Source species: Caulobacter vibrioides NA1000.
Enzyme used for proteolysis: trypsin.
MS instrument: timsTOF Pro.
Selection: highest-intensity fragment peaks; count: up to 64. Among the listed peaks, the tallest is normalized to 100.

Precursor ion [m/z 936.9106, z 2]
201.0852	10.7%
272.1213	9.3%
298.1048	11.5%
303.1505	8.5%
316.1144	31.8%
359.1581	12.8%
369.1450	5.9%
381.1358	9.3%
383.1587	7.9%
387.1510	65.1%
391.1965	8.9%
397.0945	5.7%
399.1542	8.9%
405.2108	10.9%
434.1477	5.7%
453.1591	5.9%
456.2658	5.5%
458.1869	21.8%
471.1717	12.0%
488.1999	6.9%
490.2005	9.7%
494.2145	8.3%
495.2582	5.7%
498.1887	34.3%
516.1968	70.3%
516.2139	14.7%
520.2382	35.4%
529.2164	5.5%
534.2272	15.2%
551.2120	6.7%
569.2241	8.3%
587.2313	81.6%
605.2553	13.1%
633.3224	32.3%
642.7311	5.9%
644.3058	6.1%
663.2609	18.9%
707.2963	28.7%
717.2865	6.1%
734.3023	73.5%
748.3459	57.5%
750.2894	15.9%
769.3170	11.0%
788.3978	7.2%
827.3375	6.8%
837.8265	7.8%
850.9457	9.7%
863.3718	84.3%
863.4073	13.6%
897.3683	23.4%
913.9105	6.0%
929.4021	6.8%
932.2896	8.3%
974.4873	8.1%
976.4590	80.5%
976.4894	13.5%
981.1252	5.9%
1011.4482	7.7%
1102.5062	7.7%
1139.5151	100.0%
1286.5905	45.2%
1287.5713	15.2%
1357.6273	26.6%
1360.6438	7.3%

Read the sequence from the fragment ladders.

The precursor appears at m/z 936.9106 with charge 2+; its neutral mass is 1871.807 Da.

y-ion ladder, read starting at the C-terminus, from H2O plus a proton (19.018):
y? 405.2108: +386.1930 = a gap that this step does not resolve
y? 520.2382: +115.0274 = D
y? 633.3224: +113.0842 = L/I
y? 748.3459: +115.0235 = D
y? 863.3718: +115.0259 = D
y? 976.4590: +113.0872 = L/I
y? 1139.5151: +163.0561 = Y
y? 1286.5905: +147.0754 = F
y? 1357.6273: +71.0368 = A
From: last y ion; to: whole peptide (MH+); difference: 515.19 = a gap that this step does not resolve

b ions, from the N-terminus, starting at a proton (1.007):
b2 201.0852: +200.0779 = maybe A + E; order not shown
b3 316.1144: +115.0292 = D
b4 387.1510: +71.0366 = A
b5 516.1968: +129.0458 = E
b6 587.2313: +71.0345 = A
b7 734.3023: +147.0710 = F
b8 897.3683: +163.0660 = Y

Reading, N- to C-terminus: <gap 200.0779>DAEAFYLDDLD<gap 386.1930> (unresolved stretches are given as masses). Mass does not tell L from I, so L stands for either.

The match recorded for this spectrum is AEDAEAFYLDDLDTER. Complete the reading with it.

200.0779 = AE (calculated 200.080)
386.1930 = TER (calculated 386.191)
Its calculated mass is 1871.806 Da, and the precursor gives 1871.807.

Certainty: confident, 99%
Peak identities: b2 at 201.09; b3-H2O at 298.10; b3 at 316.11; a4 at 359.16; b4-H2O at 369.15; b4 at 387.15; y3 at 405.21; a5 at 488.20; int AFYL at 495.26; b5-H2O at 498.19; b5 at 516.20; y4 at 520.24; b6-H2O at 569.22; b6 at 587.23; y5 at 633.32; b7 at 734.30; y6 at 748.35; y7 at 863.37; b8 at 897.37; y8 at 976.46; y9 at 1139.52; y10 at 1286.59; y11 at 1357.63